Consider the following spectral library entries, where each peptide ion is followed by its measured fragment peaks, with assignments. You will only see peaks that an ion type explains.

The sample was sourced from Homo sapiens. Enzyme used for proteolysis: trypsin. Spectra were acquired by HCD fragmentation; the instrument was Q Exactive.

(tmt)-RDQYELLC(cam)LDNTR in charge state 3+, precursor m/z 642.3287
133.043	19	Imm-C(cam)
136.076	90	Imm-Y
158.092	8	y1-NH3
175.119	52	y1
230.170	79	cleaved tag
251.152	36	b2 2+
276.166	7	y2
293.113	7	internal-YE
373.182	7	y3-NH3
390.210	47	y3
396.713	17	b4 2+
461.234	100	b5 2+
484.270	8	b2-NH3
505.236	28	y4
517.777	25	b6 2+
574.321	22	b7 2+
612.331	38	b3-NH3
618.324	10	y5
654.331	7	b8 2+
768.386	7	b10 2+
775.392	6	b4-NH3
778.354	40	y6
792.423	7	b4
891.434	22	y7
904.435	24	b5-NH3
921.462	25	b5
1004.524	19	y8
Confidence: high, 99%

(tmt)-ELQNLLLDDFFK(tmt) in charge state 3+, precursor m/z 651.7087
120.081	25	Imm-F
199.181	5	internal-LL-CO
201.124	4	internal-LD-CO
227.176	4	internal-LL
229.118	4	internal-LD
230.171	26	cleaved tag
242.150	1	internal-LQ
331.218	2	a1
344.146	7	internal-LDD
359.213	15	b1
376.276	52	y1
444.303	4	a2
454.287	1	b2-H2O
472.298	29	b2
523.345	44	y2
572.362	4	a3
600.357	38	b3
670.414	21	y3
686.405	14	a4
714.400	100	b4
785.442	13	y4
799.489	15	a5
810.459	2	b5-NH3
827.484	46	b5
882.449	3	y5-H2O
883.450	4	y5-NH3
900.469	19	y5
912.569	2	a6
940.567	15	b6
995.536	2	y6-H2O
1013.551	9	y6
1126.637	1	y7
1283.712	1	b9
Confidence: high, 99%

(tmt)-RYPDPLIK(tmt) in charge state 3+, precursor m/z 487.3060
136.076	4	Imm-Y
183.149	4	internal-PL-CO
193.639	12	b1 2+
211.145	4	internal-PL
213.087	5	internal-PD
230.170	23	cleaved tag
275.170	5	b2 2+
323.698	7	b3 2+
358.265	2	y1-H2O
376.276	30	y1
381.211	100	b4 2+
386.272	2	b1
429.736	1	b5 2+
489.360	20	y2
532.308	24	b2-NH3
602.443	7	y3
646.390	1	b3
699.497	36	y4
744.388	11	b4-NH3
761.414	7	b4
Confidence: high, 99%

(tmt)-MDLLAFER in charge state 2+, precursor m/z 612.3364
120.081	47	Imm-F
157.108	4	y1-H2O
158.093	15	y1-NH3
175.119	70	y1
201.124	4	internal-DL-CO
229.118	8	internal-DL
230.171	100	cleaved tag
287.135	4	y2-NH3
304.161	4	y2
361.212	5	b1
434.204	9	y3-NH3
476.239	66	b2
522.268	5	y4
589.323	47	b3
635.358	4	y5
702.407	47	b4
748.438	38	y6
773.445	37	b5
863.464	9	y7
920.513	10	b6
Confidence: high, 99%

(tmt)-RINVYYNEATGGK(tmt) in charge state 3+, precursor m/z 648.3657
136.076	45	Imm-Y
228.134	7	internal-IN
230.170	100	cleaved tag
244.093	6	internal-NE
307.203	7	b3 2+
376.276	47	y1
433.297	25	y2
438.269	45	b5 2+
490.319	68	y3
519.799	20	b6 2+
576.822	41	b7 2+
591.367	57	y4
596.368	16	b3-NH3
641.344	42	b8 2+
662.405	33	y5
676.859	15	b9 2+
684.472	13	a4
695.440	20	b4-NH3
712.467	7	b4
773.435	7	y6-H2O
847.535	16	a5
858.508	7	b5-NH3
875.528	20	b5
1038.589	5	b6
1281.673	7	b8
Confidence: high, 99%